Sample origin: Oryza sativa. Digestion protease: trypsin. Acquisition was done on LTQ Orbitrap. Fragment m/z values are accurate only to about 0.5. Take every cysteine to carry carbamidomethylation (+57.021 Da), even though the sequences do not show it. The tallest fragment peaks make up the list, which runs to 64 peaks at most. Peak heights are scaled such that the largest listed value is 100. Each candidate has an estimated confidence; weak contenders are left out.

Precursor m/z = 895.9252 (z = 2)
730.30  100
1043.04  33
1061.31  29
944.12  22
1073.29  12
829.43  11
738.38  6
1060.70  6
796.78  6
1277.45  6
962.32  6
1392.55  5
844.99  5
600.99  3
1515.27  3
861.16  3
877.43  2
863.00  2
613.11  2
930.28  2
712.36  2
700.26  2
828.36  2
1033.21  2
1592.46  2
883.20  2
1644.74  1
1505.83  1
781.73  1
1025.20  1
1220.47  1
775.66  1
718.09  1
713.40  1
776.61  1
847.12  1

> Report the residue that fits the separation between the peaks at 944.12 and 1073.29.
It works out to 129.17, which fits glutamate (E) (residue mass 129.04).

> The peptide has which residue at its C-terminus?
Lysine, K.

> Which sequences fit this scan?
1. VVSIDGFEDVPQNDEK, firm, 99%

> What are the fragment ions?
730.30 y6, 796.78 y14++, 829.43 y7, 944.12 y8, 962.32 b9, 1061.31 b10, 1073.29 y9, 1277.45 y11, 1392.55 y12

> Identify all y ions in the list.
y6, y7, y8, y9, y11, y12 and y14.

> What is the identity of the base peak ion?
m/z 730.30: y6, the last 6 residues (PQNDEK), charge 1+.

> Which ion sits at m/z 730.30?
At m/z 730.30 the ion is y6, which denotes the last 6 residues (PQNDEK), charge 1+.

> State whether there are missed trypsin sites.
None were missed.